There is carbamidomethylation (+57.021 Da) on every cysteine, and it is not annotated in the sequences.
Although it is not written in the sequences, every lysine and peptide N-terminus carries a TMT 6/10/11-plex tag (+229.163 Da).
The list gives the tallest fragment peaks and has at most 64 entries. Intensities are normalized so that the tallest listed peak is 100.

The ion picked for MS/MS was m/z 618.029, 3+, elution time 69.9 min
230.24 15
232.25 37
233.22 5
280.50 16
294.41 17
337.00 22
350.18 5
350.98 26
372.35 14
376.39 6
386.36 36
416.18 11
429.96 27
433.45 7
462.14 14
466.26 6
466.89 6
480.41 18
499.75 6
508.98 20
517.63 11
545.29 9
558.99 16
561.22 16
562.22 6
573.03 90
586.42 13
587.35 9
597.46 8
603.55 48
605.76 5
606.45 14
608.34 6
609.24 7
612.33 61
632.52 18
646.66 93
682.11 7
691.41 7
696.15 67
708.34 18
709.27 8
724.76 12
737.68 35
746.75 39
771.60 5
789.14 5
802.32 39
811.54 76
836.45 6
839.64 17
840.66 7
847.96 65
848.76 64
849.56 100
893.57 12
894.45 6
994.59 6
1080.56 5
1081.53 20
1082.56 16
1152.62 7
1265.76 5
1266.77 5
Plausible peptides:
1. KIASTGQFVTEGR, secure
Modified residues: only the fixed ones | Molecular formula: C76[13C]8H140N20[15N]2O24 | Calculated mass: 1851.0620 Da | Intensity explained: 52% | Cleavages seen: 12 of 12 | Source protein: (d)CMP kinase (PAPYR_1204, A0ABQ8USD4) | Organism: Paratrimastix pyriformis
What each peak is:
y2	232.25
b1^2	294.41
b2^2	350.98
b3^2	386.36
b4^2	429.96
y4	462.14
b5^2	480.41
b6^2	508.98
y5	561.22
y5+i	562.22
b7^2	573.03
precursor-18^3	612.33
b8^2	646.66
y6-17	691.41
b9^2	696.15
y6	708.34
y6+i	709.27
b10-18^2	737.68
b10^2	746.75
b3	771.60
y7	836.45
b12^2	839.64
y8	893.57
y8+i	894.45
y9	994.59
y10	1081.53
y10+i	1082.56
y11	1152.62
y12	1265.76

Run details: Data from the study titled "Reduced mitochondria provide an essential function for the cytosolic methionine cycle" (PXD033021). Sample origin: Paratrimastix pyriformis. Sample conditions: material: cells; tmt channels: differential centrifugation subcellular fractions (LOPIT). Proteolytic enzyme: trypsin. Note that the data were acquired on Orbitrap Fusion with CID fragmentation. Low-resolution MS/MS; allow 0.5 m/z on fragment masses.